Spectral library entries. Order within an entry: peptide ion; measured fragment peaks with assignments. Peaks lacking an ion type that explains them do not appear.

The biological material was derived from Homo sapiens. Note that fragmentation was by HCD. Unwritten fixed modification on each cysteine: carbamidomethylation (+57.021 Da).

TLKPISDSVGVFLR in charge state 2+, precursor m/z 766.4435
Mz 120.081 Int 6 = imm F
Mz 173.128 Int 4 = internal IS-28
Mz 175.118 Int 8 = y1
Mz 183.149 Int 10 = internal PI-28
Mz 187.144 Int 24 = a2
Mz 201.123 Int 4 = internal IS
Mz 211.144 Int 5 = internal PI
Mz 215.138 Int 8 = b2
Mz 242.185 Int 5 = internal LK
Mz 298.176 Int 2 = internal PIS
Mz 339.240 Int 2 = internal LKP
Mz 343.235 Int 2 = b3
Mz 413.203 Int 2 = internal PISD
Mz 435.273 Int 3 = y3
Mz 440.287 Int 2 = b4
Mz 591.360 Int 4 = y5
Mz 595.334 Int 5 = y11^2
Mz 650.375 Int 3 = y12-18^2
Mz 650.870 Int 4 = y12-17^2
Mz 659.378 Int 16 = y12^2
Mz 777.462 Int 16 = y7
Mz 892.491 Int 4 = y8
Mz 979.518 Int 19 = y9
Mz 1092.600 Int 7 = y10
Mz 1171.647 Int 2 = y11-18
Mz 1172.634 Int 3 = y11-17
Mz 1189.654 Int 100 = y11
Mz 1317.736 Int 3 = y12
Confidence: 99%

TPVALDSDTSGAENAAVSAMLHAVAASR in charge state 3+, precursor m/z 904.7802
Mz 169.134 Int 14 = internal PV-28
Mz 171.113 Int 22 = a2
Mz 175.119 Int 11 = y1
Mz 197.129 Int 13 = internal PV
Mz 199.108 Int 24 = b2
Mz 268.166 Int 23 = internal PVA
Mz 280.165 Int 13 = b3-18
Mz 298.177 Int 45 = b3
Mz 333.188 Int 12 = y3
Mz 356.198 Int 10 = y7^2
Mz 369.214 Int 53 = b4
Mz 404.226 Int 32 = y4
Mz 454.304 Int 12 = a5
Mz 464.287 Int 14 = b5-18
Mz 482.298 Int 20 = b5
Mz 496.279 Int 11 = internal PVALD
Mz 503.295 Int 25 = y5
Mz 557.299 Int 13 = y11^2
Mz 574.332 Int 43 = y6
Mz 597.327 Int 25 = b6
Mz 606.833 Int 12 = y12^2
Mz 711.391 Int 65 = y7
Mz 799.392 Int 14 = b8
Mz 824.475 Int 31 = y8
Mz 863.438 Int 15 = y18^2
Mz 906.959 Int 14 = y19^2
Mz 955.517 Int 33 = y9
Mz 957.485 Int 16 = y20^2
Mz 1026.558 Int 30 = y10
Mz 1058.511 Int 23 = y22^2
Mz 1113.586 Int 100 = y11
Mz 1116.020 Int 34 = y23^2
Mz 1172.568 Int 23 = y24^2
Mz 1208.087 Int 19 = y25^2
Mz 1212.654 Int 40 = y12
Mz 1283.693 Int 33 = y13
Confidence: 99%

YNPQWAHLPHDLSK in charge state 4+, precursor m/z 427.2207
Mz 110.073 Int 15 = imm H
Mz 129.103 Int 12 = y1-18
Mz 130.087 Int 6 = y1-17
Mz 136.077 Int 100 = imm Y
Mz 147.114 Int 9 = y1
Mz 226.120 Int 18 = internal PQ
Mz 234.147 Int 10 = y2
Mz 235.122 Int 7 = internal PH
Mz 250.121 Int 7 = a2
Mz 261.089 Int 16 = b2-17
Mz 278.116 Int 16 = b2
Mz 347.232 Int 7 = y3
Mz 348.690 Int 25 = y6^2
Mz 350.147 Int 8 = internal PHD
Mz 395.186 Int 8 = internal WAH
Mz 462.260 Int 12 = y4
Mz 473.763 Int 10 = y8^2
Mz 476.922 Int 19 = y12^3
Mz 483.238 Int 10 = internal PQWA
Mz 509.281 Int 7 = y9^2
Mz 599.319 Int 10 = y5
Mz 602.323 Int 12 = y10^2
Mz 620.298 Int 19 = internal PQWAH
Mz 657.841 Int 12 = y11-17^2
Mz 696.373 Int 60 = y6
Mz 809.460 Int 8 = y7
Confidence: 99%